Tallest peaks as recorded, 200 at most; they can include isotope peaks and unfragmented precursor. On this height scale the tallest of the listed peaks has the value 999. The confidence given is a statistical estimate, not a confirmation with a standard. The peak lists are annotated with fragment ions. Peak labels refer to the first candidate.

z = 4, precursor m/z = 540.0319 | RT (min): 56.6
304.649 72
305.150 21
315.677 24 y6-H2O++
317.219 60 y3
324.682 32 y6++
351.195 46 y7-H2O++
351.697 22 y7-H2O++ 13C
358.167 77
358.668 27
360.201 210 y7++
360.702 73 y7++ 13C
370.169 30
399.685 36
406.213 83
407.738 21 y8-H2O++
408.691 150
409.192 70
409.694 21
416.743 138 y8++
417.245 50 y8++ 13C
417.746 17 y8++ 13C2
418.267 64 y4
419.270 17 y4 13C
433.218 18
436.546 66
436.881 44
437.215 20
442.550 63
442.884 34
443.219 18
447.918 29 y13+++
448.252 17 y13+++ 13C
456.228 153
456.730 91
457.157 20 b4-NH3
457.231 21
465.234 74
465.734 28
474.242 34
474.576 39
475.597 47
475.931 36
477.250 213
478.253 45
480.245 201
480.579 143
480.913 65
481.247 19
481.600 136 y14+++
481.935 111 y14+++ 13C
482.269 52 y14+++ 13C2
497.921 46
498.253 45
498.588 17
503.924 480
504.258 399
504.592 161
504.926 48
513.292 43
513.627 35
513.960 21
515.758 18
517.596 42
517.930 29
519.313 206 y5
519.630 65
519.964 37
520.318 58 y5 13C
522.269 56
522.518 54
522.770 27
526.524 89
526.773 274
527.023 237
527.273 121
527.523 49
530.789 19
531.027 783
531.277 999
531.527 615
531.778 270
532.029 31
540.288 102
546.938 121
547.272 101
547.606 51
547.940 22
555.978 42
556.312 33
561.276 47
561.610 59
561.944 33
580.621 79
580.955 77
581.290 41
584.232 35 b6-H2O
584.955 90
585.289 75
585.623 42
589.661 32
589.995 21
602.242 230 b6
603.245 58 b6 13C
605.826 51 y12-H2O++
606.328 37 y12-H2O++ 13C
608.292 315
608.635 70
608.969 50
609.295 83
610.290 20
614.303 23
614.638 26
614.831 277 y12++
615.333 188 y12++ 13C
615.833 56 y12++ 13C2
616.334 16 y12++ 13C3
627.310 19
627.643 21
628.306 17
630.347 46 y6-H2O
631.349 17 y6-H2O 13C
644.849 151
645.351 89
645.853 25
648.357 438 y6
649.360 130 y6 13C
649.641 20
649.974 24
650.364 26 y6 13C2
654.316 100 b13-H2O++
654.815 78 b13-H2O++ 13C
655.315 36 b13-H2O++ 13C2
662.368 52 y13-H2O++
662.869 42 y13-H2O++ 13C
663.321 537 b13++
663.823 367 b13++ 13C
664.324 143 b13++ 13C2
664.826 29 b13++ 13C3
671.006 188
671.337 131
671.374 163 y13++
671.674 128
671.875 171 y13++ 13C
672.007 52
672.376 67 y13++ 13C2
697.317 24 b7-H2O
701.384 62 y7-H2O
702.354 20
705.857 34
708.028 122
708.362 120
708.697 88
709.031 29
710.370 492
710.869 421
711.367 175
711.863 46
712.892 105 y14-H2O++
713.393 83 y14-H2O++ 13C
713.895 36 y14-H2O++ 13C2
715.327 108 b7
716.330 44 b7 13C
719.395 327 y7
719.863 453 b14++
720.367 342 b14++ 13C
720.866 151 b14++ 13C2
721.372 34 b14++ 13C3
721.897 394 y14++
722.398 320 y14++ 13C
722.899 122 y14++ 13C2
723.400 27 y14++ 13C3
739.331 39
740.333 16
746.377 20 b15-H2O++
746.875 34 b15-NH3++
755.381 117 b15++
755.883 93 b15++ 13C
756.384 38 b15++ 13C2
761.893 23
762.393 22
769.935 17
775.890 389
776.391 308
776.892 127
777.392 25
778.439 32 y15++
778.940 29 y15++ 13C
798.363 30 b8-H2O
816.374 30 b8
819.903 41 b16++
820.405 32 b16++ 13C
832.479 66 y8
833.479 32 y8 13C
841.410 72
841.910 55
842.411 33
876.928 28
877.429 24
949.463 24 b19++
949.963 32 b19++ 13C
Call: QDETGALTITHSALAETTGIK
How sure: 0.99
Calculated monoisotopic mass: 2156.0961 Da
Error: +1.1 ppm
Intensity explained: 39%
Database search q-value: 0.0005
Observed mass: 2156.098 Da
Stretches of unproven order: Q1-A6, T10-A13, I20-K21

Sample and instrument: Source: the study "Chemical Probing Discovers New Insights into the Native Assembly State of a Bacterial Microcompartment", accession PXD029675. Species sampled: Salmonella enterica subsp. enterica serovar Typhimurium str. LT2. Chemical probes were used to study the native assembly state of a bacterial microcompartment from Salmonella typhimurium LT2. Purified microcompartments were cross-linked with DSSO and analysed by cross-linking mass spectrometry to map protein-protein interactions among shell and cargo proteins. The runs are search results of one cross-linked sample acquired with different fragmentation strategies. Recorded for this sample: strain: LT2; treatment: DSSO cross-linker. The digestion used trypsin. Precursors were fragmented using CID; instrument: Orbitrap Fusion Lumos.